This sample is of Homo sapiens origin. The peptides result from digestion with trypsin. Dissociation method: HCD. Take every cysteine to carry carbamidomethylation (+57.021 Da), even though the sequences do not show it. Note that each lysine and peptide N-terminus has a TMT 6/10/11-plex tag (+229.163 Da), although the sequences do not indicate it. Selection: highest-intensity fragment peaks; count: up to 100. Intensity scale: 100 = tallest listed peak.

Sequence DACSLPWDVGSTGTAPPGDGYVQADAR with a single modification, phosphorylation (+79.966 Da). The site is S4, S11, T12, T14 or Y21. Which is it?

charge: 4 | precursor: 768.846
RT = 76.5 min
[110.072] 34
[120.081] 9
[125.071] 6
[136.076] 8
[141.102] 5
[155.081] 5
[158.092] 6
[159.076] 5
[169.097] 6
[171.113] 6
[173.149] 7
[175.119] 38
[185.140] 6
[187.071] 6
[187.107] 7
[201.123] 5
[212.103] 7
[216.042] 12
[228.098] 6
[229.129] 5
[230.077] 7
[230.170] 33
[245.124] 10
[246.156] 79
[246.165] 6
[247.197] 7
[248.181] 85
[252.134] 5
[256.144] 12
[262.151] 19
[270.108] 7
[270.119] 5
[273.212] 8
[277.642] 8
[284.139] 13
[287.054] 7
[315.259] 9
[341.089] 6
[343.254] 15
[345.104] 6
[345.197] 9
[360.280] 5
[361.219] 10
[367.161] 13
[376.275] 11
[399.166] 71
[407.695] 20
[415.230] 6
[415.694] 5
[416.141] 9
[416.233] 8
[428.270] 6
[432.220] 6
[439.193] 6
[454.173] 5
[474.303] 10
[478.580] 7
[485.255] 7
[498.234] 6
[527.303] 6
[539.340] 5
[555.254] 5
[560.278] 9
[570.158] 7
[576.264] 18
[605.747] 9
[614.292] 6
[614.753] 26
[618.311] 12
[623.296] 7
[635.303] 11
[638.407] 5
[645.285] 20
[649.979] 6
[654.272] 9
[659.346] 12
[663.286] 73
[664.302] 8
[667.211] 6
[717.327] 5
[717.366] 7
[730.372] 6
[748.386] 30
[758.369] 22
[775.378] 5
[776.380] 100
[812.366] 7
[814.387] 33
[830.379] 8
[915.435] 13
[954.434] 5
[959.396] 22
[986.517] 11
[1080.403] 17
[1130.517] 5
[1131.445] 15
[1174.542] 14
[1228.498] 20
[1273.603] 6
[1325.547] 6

The site turns out to be Y21: DACSLPWDVGSTGTAPPGDGY(+79.97)VQADAR. A modification at Y21 accounts for y11++ at 614.753, y8+ at 959.396 and y11+ at 1228.498, whereas one at T14 does not. The assignment to Y21 agrees with y11++ at 614.753, y8+ at 959.396 and y11+ at 1228.498, while the assignment to T12 does not. When tested against y11++ at 614.753, y8+ at 959.396 and y11+ at 1228.498, the placement at Y21 holds and the placement at S11 does not.

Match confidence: 99%
Labelled peaks:
immonium Y 136.076
y1-NH3+ 158.092
y1+ 175.119
immonium Y(ph) 216.042
y2-NH3+ 229.129
GDG internal 230.077
cleaved tag 230.170
y2+ 246.156
PPG internal 252.134
PGD internal 270.108
b1+ 345.197
PPGD internal 367.161
PWD internal 399.166
b2+ 416.233
y4+ 432.220
PWDV internal 498.234
PWDVG internal 555.254
y5+ 560.278
PGDGY(+79.97) internal 570.158
b3+ 576.264
y11-H2O++ 605.747
y11++ 614.753
b4-H2O+ 645.285
y12-H2O++ 654.272
y6+ 659.346
PPGDGY(+79.97) internal 667.211
a5+ 748.386
b5-H2O+ 758.369
b5+ 776.380
y8+ 959.396
y10+ 1131.445
b8+ 1174.542
y11+ 1228.498
b9+ 1273.603
y12+ 1325.547